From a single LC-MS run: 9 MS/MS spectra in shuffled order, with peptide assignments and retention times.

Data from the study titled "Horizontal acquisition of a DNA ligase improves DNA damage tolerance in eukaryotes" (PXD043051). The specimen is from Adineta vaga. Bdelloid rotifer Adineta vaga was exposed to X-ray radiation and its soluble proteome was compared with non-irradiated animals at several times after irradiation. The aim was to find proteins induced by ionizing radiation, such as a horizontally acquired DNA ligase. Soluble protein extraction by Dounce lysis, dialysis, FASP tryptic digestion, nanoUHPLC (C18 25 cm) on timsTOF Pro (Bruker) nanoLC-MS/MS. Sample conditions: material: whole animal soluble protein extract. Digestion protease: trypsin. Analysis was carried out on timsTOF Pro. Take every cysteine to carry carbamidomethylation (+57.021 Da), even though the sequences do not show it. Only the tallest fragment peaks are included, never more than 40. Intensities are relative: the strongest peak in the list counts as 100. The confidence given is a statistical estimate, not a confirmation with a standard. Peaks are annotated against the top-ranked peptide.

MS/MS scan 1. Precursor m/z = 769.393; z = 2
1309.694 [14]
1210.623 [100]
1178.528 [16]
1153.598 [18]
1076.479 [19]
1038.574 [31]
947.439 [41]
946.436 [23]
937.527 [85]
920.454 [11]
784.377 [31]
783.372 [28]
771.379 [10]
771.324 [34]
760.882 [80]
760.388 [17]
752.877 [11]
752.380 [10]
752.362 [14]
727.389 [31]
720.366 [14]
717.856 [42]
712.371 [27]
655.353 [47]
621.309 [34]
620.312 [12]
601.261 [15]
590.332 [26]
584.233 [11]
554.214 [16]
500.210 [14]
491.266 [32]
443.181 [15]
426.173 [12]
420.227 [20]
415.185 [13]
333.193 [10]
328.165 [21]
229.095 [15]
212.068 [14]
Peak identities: y(2) +WK = 333.19; y(3) +S = 420.23; y(4) +A = 491.27; y(5) +V = 590.33; y(6) +H = 727.39; y(8) +PL = 937.53; y(9) +T = 1038.57; y(10) +D = 1153.60; y(11) +G = 1210.62; y(12) +V = 1309.69; y(12) 2+ = 655.35; y(13) 2+ +N = 712.37; b(2) +NN = 229.10; b(3) +V = 328.17; b(5) +GD = 500.21; b(6) +T = 601.26; b(2)-NH3 = 212.07; b(6)-NH3 = 584.23; p-H2O 2+ = 760.39; p-NH3 2+ = 760.88
Candidates, best first: {"NNVGDTPLHVASWK": "almost certain"}
Retention time: 41.2 min

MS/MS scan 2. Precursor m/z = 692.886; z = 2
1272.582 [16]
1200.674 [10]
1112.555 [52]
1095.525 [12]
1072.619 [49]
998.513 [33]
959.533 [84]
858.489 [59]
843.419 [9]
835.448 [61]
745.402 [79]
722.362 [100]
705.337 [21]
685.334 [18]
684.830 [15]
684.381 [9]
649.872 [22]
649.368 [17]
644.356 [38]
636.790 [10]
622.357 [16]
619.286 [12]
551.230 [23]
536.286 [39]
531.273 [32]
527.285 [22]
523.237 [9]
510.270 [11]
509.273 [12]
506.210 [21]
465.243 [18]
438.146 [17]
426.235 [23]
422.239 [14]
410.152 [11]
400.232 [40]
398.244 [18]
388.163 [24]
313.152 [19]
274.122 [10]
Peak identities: y(3) +PQR = 400.23; y(4) +M = 531.27; y(5) +L = 644.36; y(6) +T = 745.40; y(7) +L = 858.49; y(8) +T = 959.53; y(9) +L = 1072.62; y(10) +Q = 1200.67; y(11) 2+ +P = 649.37; b(3) +SPQ = 313.15; b(4) +L = 426.24; b(5) +T = 527.29; b(5)-H2O = 509.27; b(6)-H2O = 622.36; p-NH3 2+ = 684.38; y(11) 2+ iso1 = 649.87
Candidates, best first: {"SPQLTLTLMPQR": "almost certain"}
Likely co-fragmented peptide: LCNYLWANGFK [z=2] - b(2) = 274.12; b(3) = 388.16; y(4) = 465.24; y(5) = 536.29; b(4) = 551.23; y(6) = 722.36; y(7) = 835.45; y(8) = 998.51; y(9) = 1112.56; y(10) = 1272.58
Retention time: 61.3 min

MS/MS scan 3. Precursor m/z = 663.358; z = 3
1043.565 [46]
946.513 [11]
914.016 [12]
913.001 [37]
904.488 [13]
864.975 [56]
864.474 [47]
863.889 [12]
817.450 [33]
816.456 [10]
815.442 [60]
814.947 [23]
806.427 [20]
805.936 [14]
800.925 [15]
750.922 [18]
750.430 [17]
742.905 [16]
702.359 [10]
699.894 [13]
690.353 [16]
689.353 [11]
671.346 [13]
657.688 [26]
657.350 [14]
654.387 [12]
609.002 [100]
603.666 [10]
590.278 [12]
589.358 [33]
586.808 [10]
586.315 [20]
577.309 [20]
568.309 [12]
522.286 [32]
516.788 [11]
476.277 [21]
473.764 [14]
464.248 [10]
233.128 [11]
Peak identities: y(4) = 476.28; y(5) +I = 589.36; y(8) +EDL = 946.51; y(8) 2+ = 473.76; y(9) +P = 1043.57; y(9) 2+ = 522.29; y(12) 2+ +VKQ = 699.89; y(15) 2+ +IES = 864.47; y(16) 2+ +P = 913.00; y(16) 3+ = 609.00; b(5) = 590.28; b(6) +V = 689.35; b(7) +K = 817.45; b(10) 2+ +QPE = 586.32; y(16)-NH3 2+ = 904.49; b(6)-H2O = 671.35; b(8)-H2O 2+ = 464.25; b(10)-H2O 2+ = 577.31; a(2) = 233.13; p-H2O 3+ = 657.35; p-NH3 3+ = 657.69; int(PIESVK) = 654.39; y(15) 2+ iso1 = 864.98
Candidates, best first: {"YPIESVKQPEDLISLEK": "almost certain"}
Retention time: 62.7 min

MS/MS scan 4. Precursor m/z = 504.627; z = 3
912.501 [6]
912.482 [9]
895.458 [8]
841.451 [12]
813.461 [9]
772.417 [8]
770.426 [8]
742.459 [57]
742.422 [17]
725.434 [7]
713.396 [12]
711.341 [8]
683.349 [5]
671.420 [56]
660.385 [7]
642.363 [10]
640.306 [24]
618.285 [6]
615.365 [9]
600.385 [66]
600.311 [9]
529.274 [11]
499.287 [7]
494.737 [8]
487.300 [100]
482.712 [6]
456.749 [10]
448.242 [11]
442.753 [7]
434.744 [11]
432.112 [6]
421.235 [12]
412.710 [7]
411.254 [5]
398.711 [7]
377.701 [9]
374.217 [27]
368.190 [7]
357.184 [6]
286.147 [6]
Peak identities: y(3) +AQR = 374.22; y(4) +L = 487.30; y(5) +I = 600.39; y(6) +A = 671.42; y(7) +A = 742.46; b(4) = 529.27; b(5) +L = 642.36; b(6) +Q = 770.43; b(7) +A = 841.45; b(7) 2+ = 421.24; b(8) +A = 912.48; b(8) 2+ = 456.75; y(2)-NH3 = 286.15; y(3)-NH3 = 357.18; y(7)-NH3 = 725.43; b(7)-NH3 2+ = 412.71; b(8)-NH3 = 895.46; b(8)-NH3 2+ = 448.24; b(12)-H2O 2+ = 660.39; a(6) = 742.42; a(7) = 813.46
Candidates, best first: {"KRDELQAAILAQR": "almost certain"}
Retention time: 29.6 min

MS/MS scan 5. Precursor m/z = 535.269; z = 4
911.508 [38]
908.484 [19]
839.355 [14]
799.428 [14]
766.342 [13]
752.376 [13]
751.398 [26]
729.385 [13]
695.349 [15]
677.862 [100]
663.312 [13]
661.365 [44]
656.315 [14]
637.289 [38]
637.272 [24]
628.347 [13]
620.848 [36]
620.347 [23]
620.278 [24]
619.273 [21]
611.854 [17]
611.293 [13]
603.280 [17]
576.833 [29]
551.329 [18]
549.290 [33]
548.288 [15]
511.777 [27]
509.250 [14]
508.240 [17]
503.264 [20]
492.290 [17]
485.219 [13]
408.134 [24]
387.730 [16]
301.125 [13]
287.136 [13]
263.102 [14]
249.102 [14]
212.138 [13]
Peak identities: y(4) = 548.29; y(5) +I = 661.37; y(6) 2+ +L = 387.73; y(7) +H = 911.51; y(9) 2+ +IQ = 576.83; y(10) 2+ +S = 620.35; y(11) 2+ +D = 677.86; y(12) 2+ +F = 751.40; b(4) = 508.24; b(5) +E = 637.29; y(8)-NH3 2+ = 511.78; b(2)-H2O = 212.14; b(5)-H2O = 619.27; b(6)-H2O = 766.34; int(FD) = 263.10
Candidates, best first: {"TKDYEFDSIQHLITYHK": "almost certain"}
Retention time: 54.4 min

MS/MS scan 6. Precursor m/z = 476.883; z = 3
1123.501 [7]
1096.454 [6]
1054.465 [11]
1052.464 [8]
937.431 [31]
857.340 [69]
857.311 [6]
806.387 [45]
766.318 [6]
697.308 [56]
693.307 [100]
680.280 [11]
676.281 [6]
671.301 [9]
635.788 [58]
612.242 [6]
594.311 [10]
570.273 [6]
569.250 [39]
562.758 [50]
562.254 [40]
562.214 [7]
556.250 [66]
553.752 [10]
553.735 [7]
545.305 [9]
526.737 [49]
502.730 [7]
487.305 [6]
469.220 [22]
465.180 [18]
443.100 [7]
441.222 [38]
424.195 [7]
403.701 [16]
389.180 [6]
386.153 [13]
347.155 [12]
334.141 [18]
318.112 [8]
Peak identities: y(3) +HER = 441.22; y(4) +D = 556.25; y(5) +H = 693.31; y(5) 2+ = 347.16; y(6) +L = 806.39; y(6) 2+ = 403.70; y(7) +M = 937.43; y(7) 2+ = 469.22; y(8) +D = 1052.46; y(8) 2+ = 526.74; y(9) +A = 1123.50; y(9) 2+ = 562.25; y(10) 2+ +F = 635.79; y(11) 2+ +A = 671.30; y(3)-NH3 = 424.20; y(5)-NH3 = 676.28; y(9)-NH3 2+ = 553.74; int(ADM) = 318.11; int(FAD) = 334.14; int(FADM) = 465.18; y(9) 2+ iso1 = 562.76
Candidates, best first: {"SAFADMLHDHER": "almost certain"}
Retention time: 32.7 min

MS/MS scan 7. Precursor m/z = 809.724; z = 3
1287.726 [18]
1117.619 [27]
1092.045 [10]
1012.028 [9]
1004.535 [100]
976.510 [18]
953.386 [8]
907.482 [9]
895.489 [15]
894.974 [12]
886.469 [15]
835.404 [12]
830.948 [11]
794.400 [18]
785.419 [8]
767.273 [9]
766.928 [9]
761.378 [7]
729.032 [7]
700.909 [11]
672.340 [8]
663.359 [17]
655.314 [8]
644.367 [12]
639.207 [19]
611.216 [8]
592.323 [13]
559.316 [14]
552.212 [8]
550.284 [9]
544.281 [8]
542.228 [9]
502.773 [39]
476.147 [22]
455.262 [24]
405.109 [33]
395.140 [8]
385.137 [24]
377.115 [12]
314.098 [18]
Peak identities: y(4) = 455.26; y(5) +H = 592.32; y(6) +A = 663.36; y(7) +M = 794.40; y(8) +L = 907.48; y(9) +P = 1004.54; y(9) 2+ = 502.77; y(10) +L = 1117.62; y(10) 2+ = 559.32; y(12) +GL = 1287.73; y(12) 2+ = 644.37; y(13) 2+ +L = 700.91; y(15) 2+ +EM = 830.95; y(16) 2+ +Q = 894.97; y(17) 2+ +Y = 976.51; y(18) 2+ +A = 1012.03; y(19) 2+ +C = 1092.05; b(3) +DEC = 405.11; b(4) +A = 476.15; b(5) +Y = 639.21; b(6) +Q = 767.27; y(16)-NH3 2+ = 886.47; a(3) = 377.12; a(5) = 611.22; int(CAY) = 395.14; int(PLMAH) = 550.28; int(YQEM) = 552.21
Candidates, best first: {"DECAYQEMLGLLPLMAHPNPK": "almost certain"}
Retention time: 92.1 min

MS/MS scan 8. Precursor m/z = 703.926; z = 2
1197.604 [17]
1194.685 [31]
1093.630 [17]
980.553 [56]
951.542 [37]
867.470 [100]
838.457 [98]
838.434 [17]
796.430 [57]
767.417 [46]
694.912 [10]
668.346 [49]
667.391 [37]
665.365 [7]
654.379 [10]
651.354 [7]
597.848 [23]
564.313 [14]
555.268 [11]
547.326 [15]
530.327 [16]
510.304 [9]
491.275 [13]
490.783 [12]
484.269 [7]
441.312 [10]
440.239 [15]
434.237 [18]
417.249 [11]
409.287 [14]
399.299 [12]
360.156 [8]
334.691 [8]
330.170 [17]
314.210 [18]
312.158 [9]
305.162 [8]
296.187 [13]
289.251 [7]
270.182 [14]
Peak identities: y(3) +LER = 417.25; y(4) +I = 530.33; y(5) +H = 667.39; y(6) +E = 796.43; y(7) +A = 867.47; y(7) 2+ = 434.24; y(8) +L = 980.55; y(8) 2+ = 490.78; y(9) +L = 1093.63; y(9) 2+ = 547.33; y(10) +T = 1194.69; y(10) 2+ = 597.85; y(11) 2+ +I = 654.38; b(3) +VIT = 314.21; b(4)-H2O = 409.29; p-H2O 2+ = 694.91
Candidates, best first: {"VITLLAEHILER": "almost certain"}
Retention time: 64.3 min

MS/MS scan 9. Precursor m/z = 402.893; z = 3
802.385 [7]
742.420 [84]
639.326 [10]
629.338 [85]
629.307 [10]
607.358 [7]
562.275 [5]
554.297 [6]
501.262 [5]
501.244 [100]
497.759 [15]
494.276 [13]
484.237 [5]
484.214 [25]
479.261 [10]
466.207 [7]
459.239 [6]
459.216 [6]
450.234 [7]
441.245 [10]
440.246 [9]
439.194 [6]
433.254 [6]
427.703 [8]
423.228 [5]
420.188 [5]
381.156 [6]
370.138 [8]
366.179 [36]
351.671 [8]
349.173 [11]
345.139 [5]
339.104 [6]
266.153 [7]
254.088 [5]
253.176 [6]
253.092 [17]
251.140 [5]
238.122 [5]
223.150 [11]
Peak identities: y(4) = 501.24; y(5) +K = 629.34; y(6) +L = 742.42; y(7) 2+ +H = 440.25; y(8) 2+ +D = 497.76; y(9) 2+ +I = 554.30; y(4)-NH3 = 484.21; int(DH) = 253.09; int(IDH) = 366.18; int(IDHL) = 479.26; int(DHLK) = 494.28
Candidates, best first: {"VIDHLKPNDR": "almost certain"}
Retention time: 12.1 min